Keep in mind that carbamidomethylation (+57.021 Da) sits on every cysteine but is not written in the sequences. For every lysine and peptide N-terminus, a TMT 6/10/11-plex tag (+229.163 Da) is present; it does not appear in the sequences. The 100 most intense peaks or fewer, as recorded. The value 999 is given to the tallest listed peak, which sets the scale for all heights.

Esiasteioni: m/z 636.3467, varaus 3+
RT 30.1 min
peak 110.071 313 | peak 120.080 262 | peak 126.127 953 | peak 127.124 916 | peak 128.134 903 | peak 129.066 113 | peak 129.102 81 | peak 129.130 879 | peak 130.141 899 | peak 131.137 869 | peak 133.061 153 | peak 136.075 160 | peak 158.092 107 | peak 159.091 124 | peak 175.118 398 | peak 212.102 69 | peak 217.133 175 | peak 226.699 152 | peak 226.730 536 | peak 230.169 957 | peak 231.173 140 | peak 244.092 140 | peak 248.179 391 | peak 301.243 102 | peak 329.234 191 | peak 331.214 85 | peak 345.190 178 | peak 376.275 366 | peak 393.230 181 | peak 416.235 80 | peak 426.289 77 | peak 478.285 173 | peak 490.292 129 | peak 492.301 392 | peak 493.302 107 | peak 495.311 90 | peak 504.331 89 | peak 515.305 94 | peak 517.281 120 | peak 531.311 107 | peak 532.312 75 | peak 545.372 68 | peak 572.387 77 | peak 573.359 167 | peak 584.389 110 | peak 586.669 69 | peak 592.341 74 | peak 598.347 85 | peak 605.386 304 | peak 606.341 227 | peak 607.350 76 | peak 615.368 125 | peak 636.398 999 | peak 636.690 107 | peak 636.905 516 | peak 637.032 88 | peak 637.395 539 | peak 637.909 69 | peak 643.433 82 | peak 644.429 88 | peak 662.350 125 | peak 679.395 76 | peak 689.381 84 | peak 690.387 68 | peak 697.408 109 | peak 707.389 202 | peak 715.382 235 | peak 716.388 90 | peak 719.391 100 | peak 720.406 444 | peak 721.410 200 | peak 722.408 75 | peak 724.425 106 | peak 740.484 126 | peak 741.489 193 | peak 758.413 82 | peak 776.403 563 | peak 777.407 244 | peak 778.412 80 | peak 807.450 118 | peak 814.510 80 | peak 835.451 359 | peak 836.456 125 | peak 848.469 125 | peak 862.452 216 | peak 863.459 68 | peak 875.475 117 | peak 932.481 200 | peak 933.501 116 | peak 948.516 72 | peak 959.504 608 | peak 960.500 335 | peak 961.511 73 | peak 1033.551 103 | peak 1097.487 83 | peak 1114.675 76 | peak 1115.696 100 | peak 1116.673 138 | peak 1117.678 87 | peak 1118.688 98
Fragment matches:
| m/z | ion |
|---|---|
| 120.080 | imm. F |
| 126.127 | tag reporter |
| 127.124 | tag reporter |
| 128.134 | tag reporter |
| 129.130 | tag reporter |
| 130.141 | tag reporter |
| 131.137 | tag reporter |
| 158.092 | y1-NH3 |
| 175.118 | y1 |
| 230.169 | intact tag |
| 231.173 | intact tag+i |
| 331.214 | b1 |
| 478.285 | b2 |
| 606.341 | b3 |
| 607.350 | b3+i |
| 679.395 | a4 |
| 689.381 | b4-H2O |
| 690.387 | b4-H2O+i |
| 707.389 | b4 |
| 715.382 | y6 |
| 716.388 | y6+i |
| 807.450 | a5 |
| 835.451 | b5 |
| 836.456 | b5+i |
| 862.452 | y7 |
| 863.459 | y7+i |
| 948.516 | b6 |
| 959.504 | y8 |
| 960.500 | y8+i |
| 961.511 | y8+2i |
Leading candidate: TFQTQIPFGVQQQR
P(correct): 0.99
PTMs: only the fixed ones
Formula: C83[13C]4H136N23[15N]O24
Calculated monoisotopic mass: 1906.0264 Da
Precursor mass error: -4.3 ppm
Matched intensity: 47%
Measured neutral mass: 1906.018 Da
Likely also present: YVLDQQGVGGSMIGVR, 3+, precursor 636.68. Ions: b2 492.301, b3 605.386, y7 719.391, b4 720.406, y8 776.403, b5 848.469, y9 875.475, y10 932.481, b7 1033.551

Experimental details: The specimen is from Arabidopsis thaliana. Proteins were subjected to digestion with trypsin. MS/MS on Q Exactive, fragmentation by HCD.